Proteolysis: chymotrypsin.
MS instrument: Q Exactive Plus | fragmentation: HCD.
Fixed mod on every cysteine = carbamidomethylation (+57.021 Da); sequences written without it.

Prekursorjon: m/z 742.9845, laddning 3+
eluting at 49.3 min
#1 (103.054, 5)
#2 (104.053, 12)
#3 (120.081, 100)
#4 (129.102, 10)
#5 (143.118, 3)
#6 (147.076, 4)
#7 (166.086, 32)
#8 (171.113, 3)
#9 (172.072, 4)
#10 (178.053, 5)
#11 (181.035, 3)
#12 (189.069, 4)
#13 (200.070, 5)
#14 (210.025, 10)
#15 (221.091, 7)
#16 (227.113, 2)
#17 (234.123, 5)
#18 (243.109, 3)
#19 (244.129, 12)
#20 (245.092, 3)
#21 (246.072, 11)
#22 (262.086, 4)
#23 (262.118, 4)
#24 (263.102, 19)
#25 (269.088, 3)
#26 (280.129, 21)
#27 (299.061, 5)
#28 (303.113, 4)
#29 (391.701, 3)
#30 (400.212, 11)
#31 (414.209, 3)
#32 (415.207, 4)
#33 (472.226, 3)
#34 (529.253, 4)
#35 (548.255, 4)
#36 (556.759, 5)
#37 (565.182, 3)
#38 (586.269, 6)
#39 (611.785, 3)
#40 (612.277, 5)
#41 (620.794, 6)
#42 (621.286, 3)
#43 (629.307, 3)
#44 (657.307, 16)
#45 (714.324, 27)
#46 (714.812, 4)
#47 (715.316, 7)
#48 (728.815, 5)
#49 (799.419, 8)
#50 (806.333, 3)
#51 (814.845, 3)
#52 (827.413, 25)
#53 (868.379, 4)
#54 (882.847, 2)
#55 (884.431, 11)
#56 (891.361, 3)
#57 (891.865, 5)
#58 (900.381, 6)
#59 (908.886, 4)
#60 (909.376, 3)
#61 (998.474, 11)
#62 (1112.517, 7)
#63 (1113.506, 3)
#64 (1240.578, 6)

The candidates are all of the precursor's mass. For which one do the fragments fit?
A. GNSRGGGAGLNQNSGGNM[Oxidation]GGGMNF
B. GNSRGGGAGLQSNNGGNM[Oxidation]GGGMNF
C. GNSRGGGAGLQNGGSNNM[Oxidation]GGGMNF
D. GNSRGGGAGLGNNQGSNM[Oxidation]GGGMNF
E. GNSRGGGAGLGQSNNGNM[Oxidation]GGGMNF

Answer: D, GNSRGGGAGLGNNQGSNM[Oxidation]GGGMNF. Number of matched b and y ions: 12 for A, 12 for B, 12 for C, 18 for D and 13 for E.

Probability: 90%
Other possibilities: GNSRGGGAGLGNNQGSNMGGGM[Oxidation]NF (confidence 5%)
Matched peaks (top candidate):
120.08,imm. F
166.09,y1
714.32,b9
827.41,b10
280.13,y2
263.10,y2-NH3
657.31,b8
104.05,imm. M
998.47,b12
884.43,b11
799.42,a10
1112.52,b13
900.38,b21-NH3 2+
586.27,b7
620.79,b14 2+
1240.58,b14
612.28,b14-NH3 2+
556.76,b13 2+
172.07,b2
529.25,b6
548.26,b13-NH3 2+
262.12,y2-H2O
189.07,internal GM
415.21,b4
908.89,b21 2+
303.11,internal GMN
262.09,internal NM[Oxidation]
629.31,a8
414.21,b10 2+
243.11,internal NQ
814.85,b18-NH3 2+
143.12,internal GL-CO
171.11,internal GL
472.23,b5
611.79,b14-H2O 2+